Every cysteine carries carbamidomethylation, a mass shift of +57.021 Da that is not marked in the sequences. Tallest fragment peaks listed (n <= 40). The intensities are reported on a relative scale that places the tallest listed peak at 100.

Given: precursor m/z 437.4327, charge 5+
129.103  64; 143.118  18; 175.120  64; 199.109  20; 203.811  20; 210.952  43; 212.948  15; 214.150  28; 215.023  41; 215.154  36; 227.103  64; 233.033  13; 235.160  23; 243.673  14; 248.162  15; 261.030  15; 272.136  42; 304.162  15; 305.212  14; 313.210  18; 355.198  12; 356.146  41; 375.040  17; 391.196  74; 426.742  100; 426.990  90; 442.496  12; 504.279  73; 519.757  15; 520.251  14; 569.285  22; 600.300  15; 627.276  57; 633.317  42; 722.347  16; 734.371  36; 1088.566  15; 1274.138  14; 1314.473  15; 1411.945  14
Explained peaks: y1 at 175.12, y2 at 304.16, y3 at 391.20, y4 at 504.28, y5 at 633.32, y6 at 734.37, y9 at 1088.57, y12 2+ at 722.35, y13 3+ at 520.25, b2 at 313.21, b3 2+ at 235.16, y10-H2O 2+ at 600.30, int PEK at 355.20, int PEE at 356.15
Match: RRRRDPEEPEKTELSER
Est. probability: 99%
Close rivals: none close
Mods: none
Formula: C88H151N33O32
Calculated monoisotopic mass: 2182.1203 Da
Precursor mass error: +3.1 ppm
From protein: Peptidylprolyl isomerase domain and WD repeat-containing protein 1 (PPWD1, Q96BP3)
Protein's organism: Homo sapiens
Residues whose order the peaks leave open: P6-E8, P9-K11

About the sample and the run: The sample is from Homo sapiens. The enzyme used for digestion was trypsin. Fragmentation method: HCD.